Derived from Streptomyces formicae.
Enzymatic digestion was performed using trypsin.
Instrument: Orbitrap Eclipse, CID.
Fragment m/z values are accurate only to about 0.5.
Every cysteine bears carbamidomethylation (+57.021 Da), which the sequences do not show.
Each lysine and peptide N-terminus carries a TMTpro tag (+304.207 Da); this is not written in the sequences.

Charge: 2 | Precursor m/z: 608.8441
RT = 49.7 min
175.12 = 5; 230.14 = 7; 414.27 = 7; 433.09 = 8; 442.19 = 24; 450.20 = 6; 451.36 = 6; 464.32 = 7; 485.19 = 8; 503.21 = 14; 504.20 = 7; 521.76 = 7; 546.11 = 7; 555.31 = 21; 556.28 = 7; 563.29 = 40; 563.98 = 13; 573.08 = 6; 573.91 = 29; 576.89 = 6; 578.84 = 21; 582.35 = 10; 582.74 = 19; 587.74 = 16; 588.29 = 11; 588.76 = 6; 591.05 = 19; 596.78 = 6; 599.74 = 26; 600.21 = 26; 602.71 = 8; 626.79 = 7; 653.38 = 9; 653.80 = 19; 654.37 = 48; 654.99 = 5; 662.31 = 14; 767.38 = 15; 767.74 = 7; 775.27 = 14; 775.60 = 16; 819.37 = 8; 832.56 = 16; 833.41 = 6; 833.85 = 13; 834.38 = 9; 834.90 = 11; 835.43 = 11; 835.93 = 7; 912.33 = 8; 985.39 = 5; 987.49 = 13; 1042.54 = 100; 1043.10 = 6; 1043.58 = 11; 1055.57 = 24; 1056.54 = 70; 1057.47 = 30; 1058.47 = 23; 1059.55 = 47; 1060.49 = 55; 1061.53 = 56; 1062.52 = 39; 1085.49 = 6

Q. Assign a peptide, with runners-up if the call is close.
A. HLVLCDR - 99%

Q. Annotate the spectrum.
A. 175.12: y1; 414.27: a1; 433.09: y3-NH3; 442.19: b1; 450.20: y3; 546.11: y4-NH3; 555.31: b2; 556.28: b2 isotope; 563.29: y4; 599.74: p-H2O++; 654.37: b3; 662.31: y5; 767.38: b4; 775.60: y6; 1042.54: b6